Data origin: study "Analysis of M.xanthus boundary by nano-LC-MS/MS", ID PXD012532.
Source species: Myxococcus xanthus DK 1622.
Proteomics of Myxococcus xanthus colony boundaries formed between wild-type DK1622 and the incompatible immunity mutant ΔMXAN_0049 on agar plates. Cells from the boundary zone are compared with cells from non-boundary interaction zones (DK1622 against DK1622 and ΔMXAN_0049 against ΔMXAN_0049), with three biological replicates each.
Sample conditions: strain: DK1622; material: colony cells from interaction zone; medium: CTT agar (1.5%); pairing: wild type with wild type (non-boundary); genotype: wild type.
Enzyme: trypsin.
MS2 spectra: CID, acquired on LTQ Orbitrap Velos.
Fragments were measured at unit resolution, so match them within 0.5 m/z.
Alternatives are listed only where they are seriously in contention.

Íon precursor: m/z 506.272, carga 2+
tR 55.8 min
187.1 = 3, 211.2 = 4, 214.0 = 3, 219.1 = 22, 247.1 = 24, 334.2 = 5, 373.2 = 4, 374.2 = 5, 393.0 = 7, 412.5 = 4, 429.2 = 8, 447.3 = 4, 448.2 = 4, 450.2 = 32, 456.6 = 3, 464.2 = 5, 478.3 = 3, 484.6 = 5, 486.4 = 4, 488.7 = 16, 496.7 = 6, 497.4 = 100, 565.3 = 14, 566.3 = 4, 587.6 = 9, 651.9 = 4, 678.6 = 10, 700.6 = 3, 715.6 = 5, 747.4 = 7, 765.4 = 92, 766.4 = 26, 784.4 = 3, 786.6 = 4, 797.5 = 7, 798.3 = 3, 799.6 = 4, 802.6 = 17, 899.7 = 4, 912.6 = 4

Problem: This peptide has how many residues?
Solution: 9 residues in total.

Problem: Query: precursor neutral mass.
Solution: The neutral mass is 1010.529 Da, from (m/z − 1.00728) × 2.

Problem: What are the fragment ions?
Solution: 464.2 [y4], 565.3 [y5 +T], 678.6 [y6 +L], 765.4 [y7 +S], 912.6 [y8 +F], 247.1 [b2 +VF], 334.2 [b3 +S], 447.3 [b4 +L], 429.2 [b4-H2O], 219.1 [a2], 497.4 [parent-H2O(2+)], 566.3 [y5 iso1], 766.4 [y7 iso1]

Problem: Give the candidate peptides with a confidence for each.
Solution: VFSLTESTK, probability 99%

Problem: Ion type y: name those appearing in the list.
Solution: y4, y5, y6, y7 and y8.

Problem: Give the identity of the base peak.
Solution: What appears at m/z 497.4 is parent-H2O(2+), namely the whole peptide after loss of water.

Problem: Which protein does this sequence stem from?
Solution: Uncharacterized protein (MXAN_0144, Q1DFZ6), residues 730 to 738.